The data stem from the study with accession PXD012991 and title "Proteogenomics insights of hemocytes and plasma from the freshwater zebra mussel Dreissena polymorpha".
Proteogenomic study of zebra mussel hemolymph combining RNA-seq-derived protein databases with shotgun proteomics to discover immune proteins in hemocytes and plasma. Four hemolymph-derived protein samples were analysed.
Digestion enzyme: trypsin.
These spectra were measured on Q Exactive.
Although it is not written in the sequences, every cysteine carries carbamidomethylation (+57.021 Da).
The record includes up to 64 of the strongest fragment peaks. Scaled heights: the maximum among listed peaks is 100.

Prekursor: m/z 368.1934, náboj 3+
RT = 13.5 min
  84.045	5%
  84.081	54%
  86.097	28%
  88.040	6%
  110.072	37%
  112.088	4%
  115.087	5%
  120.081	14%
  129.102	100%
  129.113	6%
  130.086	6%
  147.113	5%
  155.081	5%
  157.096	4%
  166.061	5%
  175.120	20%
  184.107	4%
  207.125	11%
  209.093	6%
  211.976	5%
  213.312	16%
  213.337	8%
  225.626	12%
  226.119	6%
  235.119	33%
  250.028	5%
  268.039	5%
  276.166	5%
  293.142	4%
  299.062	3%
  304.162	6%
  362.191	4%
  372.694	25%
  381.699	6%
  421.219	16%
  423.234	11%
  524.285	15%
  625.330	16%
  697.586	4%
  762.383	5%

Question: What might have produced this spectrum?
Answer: DKPHTTFTR (secure, 99%)

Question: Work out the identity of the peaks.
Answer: 84.081 imm K-17, 88.040 a1, 110.072 imm H, 112.088 imm R-17, 120.081 imm F, 129.113 imm R, 175.120 y1, 226.119 b2-18, 276.166 y2, 304.162 y5-18^2, 362.191 parent-18^3, 372.694 y6-18^2, 381.699 y6^2, 421.219 y7-18^2, 423.234 y3, 524.285 y4, 625.330 y5, 762.383 y6

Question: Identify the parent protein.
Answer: J domain-containing protein (DPMN_086129, A0A9D4BDF2), residues 246 to 254.

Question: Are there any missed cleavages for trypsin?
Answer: Missed cleavages: none.

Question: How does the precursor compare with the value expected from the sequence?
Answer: Since the calculated m/z is 368.1928, the error works out to +1.5 ppm.